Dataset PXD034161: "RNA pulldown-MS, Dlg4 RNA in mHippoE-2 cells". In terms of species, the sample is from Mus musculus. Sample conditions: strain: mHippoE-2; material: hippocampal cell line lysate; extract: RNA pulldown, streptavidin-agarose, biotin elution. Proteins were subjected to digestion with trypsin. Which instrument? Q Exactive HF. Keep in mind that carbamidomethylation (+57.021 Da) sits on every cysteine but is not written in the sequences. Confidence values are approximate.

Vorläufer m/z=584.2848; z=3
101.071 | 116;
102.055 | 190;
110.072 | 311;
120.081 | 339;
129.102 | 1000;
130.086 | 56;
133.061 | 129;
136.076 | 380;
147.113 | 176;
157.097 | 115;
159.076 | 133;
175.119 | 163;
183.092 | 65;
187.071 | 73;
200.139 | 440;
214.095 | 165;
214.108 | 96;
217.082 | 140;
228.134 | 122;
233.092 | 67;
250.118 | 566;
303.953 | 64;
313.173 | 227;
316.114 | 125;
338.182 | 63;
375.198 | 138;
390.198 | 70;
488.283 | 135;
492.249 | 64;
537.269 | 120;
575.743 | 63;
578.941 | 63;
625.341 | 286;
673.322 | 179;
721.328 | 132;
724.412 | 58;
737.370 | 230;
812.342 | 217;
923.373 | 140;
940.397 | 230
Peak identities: 147.113 -> y1, 375.198 -> y3, 488.283 -> y4, 625.341 -> y5, 313.173 -> y5 2+, 724.412 -> y6, 673.322 -> y11 2+, 737.370 -> y12 2+, 129.102 -> y1-H2O, 130.086 -> y1-NH3, 492.249 -> y8-NH3 2+, 250.118 -> a2, 200.139 -> internal IN-CO, 217.082 -> internal SE, 228.134 -> internal IN, 102.055 -> Imm-E, 110.072 -> Imm-H, 120.081 -> Imm-F, 136.076 -> Imm-Y
Interpretation: NYKSEEEFVHINNK [0.99]
Formula: C77H115N21O26; Calculated monoisotopic mass: 1749.8322 Da; Intensity explained: 68%; Backbone bonds with an ion: 7 of 13; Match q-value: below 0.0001; From protein: Lysine--tRNA ligase (Kars1, Q99MN1); Protein's organism: Mus musculus